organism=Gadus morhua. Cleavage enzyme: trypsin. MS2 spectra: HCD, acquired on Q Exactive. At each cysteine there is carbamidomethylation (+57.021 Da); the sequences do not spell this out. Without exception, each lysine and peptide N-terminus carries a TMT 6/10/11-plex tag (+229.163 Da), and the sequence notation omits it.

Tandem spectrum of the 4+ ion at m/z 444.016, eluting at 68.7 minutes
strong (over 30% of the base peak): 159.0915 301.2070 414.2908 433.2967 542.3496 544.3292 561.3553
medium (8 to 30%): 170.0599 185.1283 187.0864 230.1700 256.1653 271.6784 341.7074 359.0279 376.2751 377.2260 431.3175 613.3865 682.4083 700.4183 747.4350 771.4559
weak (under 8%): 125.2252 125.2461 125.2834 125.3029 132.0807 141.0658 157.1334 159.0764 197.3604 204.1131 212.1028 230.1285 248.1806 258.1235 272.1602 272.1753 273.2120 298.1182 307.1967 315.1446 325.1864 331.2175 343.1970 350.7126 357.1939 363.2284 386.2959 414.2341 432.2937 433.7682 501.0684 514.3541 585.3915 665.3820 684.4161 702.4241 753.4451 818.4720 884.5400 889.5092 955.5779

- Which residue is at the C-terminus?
  Residue: lysine (K).

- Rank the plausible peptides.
  ALQASALAAWQGK, 99%

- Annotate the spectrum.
    141.0658 int. AS-H2O
  157.1334 int. AL-CO
  159.0764 int. AS
  159.0915 immonium W
  185.1283 int. AL
  230.1285 int. AW-CO
  230.1700 cleaved tag
  256.1653 int. ALA
  258.1235 int. AW
  272.1602 int. SAL
  273.2120 a1
  301.2070 b1
  315.1446 int. WQ
  343.1970 int. ASAL
  376.2751 y1
  386.2959 a2
  414.2908 b2
  433.2967 y2
  514.3541 a3
  542.3496 b3
  544.3292 y3-NH3
  561.3553 y3
  585.3915 a4
  613.3865 b4
  682.4083 b5-H2O
  700.4183 b5
  747.4350 y4
  753.4451 b6-H2O
  771.4559 b6
  818.4720 y5
  884.5400 b7
  889.5092 y6
  955.5779 b8